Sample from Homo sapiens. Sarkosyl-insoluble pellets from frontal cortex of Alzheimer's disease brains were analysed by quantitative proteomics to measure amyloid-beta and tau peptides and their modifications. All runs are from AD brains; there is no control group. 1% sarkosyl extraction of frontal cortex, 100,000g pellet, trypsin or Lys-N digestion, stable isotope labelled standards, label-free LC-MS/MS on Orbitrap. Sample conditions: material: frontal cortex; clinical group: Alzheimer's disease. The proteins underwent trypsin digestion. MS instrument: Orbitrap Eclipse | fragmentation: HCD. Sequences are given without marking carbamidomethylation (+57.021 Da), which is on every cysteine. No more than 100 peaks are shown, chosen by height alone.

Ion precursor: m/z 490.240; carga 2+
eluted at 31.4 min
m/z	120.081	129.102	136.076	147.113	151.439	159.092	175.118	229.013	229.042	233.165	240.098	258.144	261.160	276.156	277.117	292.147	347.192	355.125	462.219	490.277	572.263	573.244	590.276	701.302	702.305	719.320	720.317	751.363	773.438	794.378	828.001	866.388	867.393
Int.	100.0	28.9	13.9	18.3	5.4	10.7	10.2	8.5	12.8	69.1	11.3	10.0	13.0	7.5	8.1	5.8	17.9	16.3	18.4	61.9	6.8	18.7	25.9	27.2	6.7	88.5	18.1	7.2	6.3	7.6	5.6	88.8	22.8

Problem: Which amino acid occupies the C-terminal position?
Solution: K, lysine.

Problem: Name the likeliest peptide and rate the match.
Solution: LFEQDAEK 99%

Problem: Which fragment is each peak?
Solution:
imm(F): 120.081
y1-H2O: 129.102
y1: 147.113
a2: 233.165
y2-H2O: 258.144
b2: 261.160
y2: 276.156
internal-FE: 277.117
y3: 347.192
y4: 462.219
y5-H2O: 572.263
y5: 590.276
y6: 719.320
y6 iso1: 720.317
y7: 866.388
y7 iso1: 867.393